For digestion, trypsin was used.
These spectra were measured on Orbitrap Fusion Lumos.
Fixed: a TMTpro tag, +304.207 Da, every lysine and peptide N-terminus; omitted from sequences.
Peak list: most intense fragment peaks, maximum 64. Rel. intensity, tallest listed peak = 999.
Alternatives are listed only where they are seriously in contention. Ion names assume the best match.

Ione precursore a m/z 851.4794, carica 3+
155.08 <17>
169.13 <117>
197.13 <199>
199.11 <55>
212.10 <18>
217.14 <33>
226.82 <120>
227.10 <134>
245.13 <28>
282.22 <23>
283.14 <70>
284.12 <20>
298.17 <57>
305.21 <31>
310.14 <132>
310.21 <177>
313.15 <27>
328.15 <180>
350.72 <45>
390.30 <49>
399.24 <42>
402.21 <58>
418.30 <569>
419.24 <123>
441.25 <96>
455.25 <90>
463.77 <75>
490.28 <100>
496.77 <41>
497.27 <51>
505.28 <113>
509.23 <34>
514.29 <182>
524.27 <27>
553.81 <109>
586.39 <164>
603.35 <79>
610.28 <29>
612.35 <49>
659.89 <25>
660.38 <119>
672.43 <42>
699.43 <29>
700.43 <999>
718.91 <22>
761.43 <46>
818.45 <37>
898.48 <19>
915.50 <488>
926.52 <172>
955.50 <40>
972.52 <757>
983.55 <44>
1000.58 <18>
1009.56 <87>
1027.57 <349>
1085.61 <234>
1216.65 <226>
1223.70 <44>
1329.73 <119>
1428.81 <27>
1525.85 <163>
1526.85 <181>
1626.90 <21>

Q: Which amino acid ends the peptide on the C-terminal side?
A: R (arginine).

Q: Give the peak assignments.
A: 700.43 [b4+], 972.52 [y10+], 418.30 [b1+], 915.50 [y9+], 1027.57 [b7+], 1085.61 [y11+], 1216.65 [y12+], 197.13 [int. PV], 1526.85 [y15+ iso1], 328.15 [int. PET], 310.21 [int. PVI], 926.52 [b6+], 586.39 [b3+], 1525.85 [y15+], 227.10 [int. PE], 310.14 [int. PET-H2O], 419.24 [y3+], 660.38 [y6+], 1329.73 [y13+], 169.13 [int. PV-CO], 490.28 [y4+], 441.25 [int. PVIM], 1009.56 [b7-H2O+], 283.14 [int. PAN], 402.21 [y3-NH3+], 298.17 [int. TPV], 199.11 [int. TP], 497.27 [int. PGTGIA], 390.30 [a1+], 761.43 [y7+], 1223.70 [b9+], 672.43 [a4+], 955.50 [y10-NH3+], 818.45 [y8+], 509.23 [int. PANPE], 217.14 [int. IM-CO], 305.21 [cleaved tag], 610.28 [int. PANPET], 245.13 [int. IM], 313.15 [int. GPGT], 1428.81 [y14+], 524.27 [int. PETPV], 1626.90 [y16+], 898.48 [y9-NH3+], 212.10 [int. NP], 155.08 [int. GP]

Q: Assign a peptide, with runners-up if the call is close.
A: LPANPETPVIMIGPGTGIAPFR
Posterior probability: 0.99

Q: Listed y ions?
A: y3, y4, y6, y7, y8, y9, y10, y11, y12, y13, y14, y15 and y16.

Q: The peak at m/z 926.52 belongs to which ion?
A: m/z 926.52 is identified as b6+, representing the first 6 residues (LPANPE), charge 1+.

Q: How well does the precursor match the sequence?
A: Error +0.3 ppm vs. calculated m/z 851.4792.